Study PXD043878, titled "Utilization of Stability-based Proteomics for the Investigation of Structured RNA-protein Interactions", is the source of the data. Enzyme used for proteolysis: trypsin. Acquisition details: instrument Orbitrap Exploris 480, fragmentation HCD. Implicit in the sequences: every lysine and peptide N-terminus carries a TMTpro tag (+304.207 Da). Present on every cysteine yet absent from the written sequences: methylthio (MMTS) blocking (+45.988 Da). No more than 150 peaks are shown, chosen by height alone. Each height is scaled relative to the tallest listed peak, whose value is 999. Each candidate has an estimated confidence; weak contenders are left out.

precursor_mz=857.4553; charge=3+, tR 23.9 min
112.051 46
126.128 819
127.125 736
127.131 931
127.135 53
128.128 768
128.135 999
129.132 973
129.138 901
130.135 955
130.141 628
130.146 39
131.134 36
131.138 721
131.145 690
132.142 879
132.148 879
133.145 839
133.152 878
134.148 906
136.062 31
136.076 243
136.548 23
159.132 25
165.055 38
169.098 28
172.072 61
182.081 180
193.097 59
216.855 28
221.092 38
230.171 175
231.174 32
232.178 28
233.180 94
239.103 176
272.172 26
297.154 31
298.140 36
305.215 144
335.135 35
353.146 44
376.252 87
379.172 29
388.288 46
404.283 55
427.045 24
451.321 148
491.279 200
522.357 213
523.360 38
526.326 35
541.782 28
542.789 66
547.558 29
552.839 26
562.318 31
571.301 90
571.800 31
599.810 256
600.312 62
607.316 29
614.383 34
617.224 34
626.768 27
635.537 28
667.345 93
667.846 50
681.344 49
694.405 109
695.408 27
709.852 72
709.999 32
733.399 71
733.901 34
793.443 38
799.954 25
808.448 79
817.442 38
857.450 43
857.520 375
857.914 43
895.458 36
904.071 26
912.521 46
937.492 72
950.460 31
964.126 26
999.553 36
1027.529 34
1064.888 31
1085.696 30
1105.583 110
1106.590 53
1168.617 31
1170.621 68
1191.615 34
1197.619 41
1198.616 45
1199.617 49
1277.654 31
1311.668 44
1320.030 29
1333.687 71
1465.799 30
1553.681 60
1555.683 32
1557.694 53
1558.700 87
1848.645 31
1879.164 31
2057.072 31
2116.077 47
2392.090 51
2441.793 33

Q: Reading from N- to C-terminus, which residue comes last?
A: Lysine, symbol K.

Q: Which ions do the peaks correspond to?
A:
126.128: reporter ion
127.125: reporter ion
127.131: reporter ion
127.135: reporter ion
128.128: reporter ion
128.135: reporter ion
129.132: reporter ion
129.138: reporter ion
130.135: reporter ion
130.141: reporter ion
130.146: reporter ion
131.134: reporter ion
131.138: reporter ion
131.145: reporter ion
132.142: reporter ion
132.148: reporter ion
133.145: reporter ion
133.152: reporter ion
134.148: reporter ion
298.140: internal-PAE
305.215: cleaved tag
376.252: b_1+
451.321: y_1+
491.279: b_2+
522.357: y_2+
523.360: y_2+ isotope
526.326: b_5++
562.318: b_3+
667.345: y_10++
667.846: y_10++ isotope
694.405: y_4+
695.408: y_4+ isotope
733.399: b_9++
733.901: b_9++ isotope
808.448: y_5+
817.442: b_11++
937.492: y_6+
1105.583: y_8+
1106.590: y_8+ isotope
1333.687: y_10+
1465.799: b_9+

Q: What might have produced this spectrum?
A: ADAGKEGNNPAENGDAK
Est. probability: 0.99
Also possible: -

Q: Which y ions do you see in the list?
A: y1, y2, y4, y5, y6, y8 and y10.